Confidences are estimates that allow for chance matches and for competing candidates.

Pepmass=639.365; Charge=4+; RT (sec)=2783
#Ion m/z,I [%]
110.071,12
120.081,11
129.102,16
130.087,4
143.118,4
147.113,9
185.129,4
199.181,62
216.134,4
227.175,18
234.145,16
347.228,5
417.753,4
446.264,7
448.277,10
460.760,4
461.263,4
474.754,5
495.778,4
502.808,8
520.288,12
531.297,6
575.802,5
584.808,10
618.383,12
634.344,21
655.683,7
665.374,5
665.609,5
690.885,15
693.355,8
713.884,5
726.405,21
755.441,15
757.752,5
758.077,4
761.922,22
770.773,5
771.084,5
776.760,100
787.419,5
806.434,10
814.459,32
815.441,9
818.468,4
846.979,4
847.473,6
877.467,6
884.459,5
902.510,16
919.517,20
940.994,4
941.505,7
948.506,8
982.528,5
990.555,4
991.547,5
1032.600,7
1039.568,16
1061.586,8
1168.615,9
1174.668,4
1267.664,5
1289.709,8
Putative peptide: LLGFRQFGLAALVEHFHGITLSK
Confidence: very strong
Alternatives: n/a
PTMs: none
Chemical formula: C121H188N32O29
Calculated monoisotopic mass: 2553.4220 Da
Share of listed intensity explained: 74%
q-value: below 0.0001
From protein: 3'-5' exonuclease (Amuc_0573, B2UPD3)
Matched peaks: y21^3 at 776.760 | a2 at 199.181 | y22^3 at 814.459 | y14^2 at 761.922 | y11^2 at 634.344 | y13^2 at 726.405 | b8 at 919.517 | b2 at 227.175 | y9 at 1039.568 | y2 at 234.145 | y8 at 902.510 | y1-18 at 129.102 | y12^2 at 690.885 | y7 at 755.441 | imm H at 110.071 | y9^2 at 520.288 | y6 at 618.383 | imm F at 120.081 | y10^2 at 584.808 | y4 at 448.277 | y1 at 147.113 | y10 at 1168.615 | b9 at 1032.600 | y16^2 M+1 at 847.473 | y10-18^2 at 575.802 | y3 at 347.228 | y20^3 at 757.752 | y1-17 at 130.087 | y15^2 at 818.468 | y2-18 at 216.134 | int(LA) at 185.129 | b11 at 1174.668 | y16^2 at 846.979

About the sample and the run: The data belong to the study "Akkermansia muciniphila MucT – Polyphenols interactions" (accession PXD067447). Origin (species): Akkermansia muciniphila ATCC BAA-835. Recorded for this sample: strain: MucT (ATCC BAA-835); material: cells; medium: basal medium; treatment: vehicle control; time: 12 h. Protease used: trypsin. Spectra from Orbitrap Exploris 480, fragmentation method HCD.